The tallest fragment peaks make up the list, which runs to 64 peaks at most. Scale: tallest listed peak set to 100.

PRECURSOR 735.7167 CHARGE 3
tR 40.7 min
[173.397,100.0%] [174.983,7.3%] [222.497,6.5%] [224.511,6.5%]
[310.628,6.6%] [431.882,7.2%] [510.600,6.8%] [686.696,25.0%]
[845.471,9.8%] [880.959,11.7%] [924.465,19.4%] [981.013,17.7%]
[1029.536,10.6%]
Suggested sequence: FPLSSAWAISHYGVNLSDLK
How sure: 90%
Monoisotopic mass: 2204.1266 Da; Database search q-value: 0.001; Order not fixed by the main ion series: S5-Y12, G13-K20
Peak labels: y8 = 845.471, y16^2 = 880.959, y17^2 +S = 924.465, y18^2 +L = 981.013, y19^2 +P = 1029.536, y19^3 = 686.696

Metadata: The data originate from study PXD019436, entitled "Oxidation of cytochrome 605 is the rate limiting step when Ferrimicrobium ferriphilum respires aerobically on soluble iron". This one is from Ferrimicrobium acidiphilum DSM 19497. Experimental condition: run type: fraction series; strain: DSM 19497; material: cells; fraction: basic reverse phase fraction 07. Proteins were cut into peptides with trypsin. The fragmentation method was HCD, and the measurements were made on Orbitrap Fusion.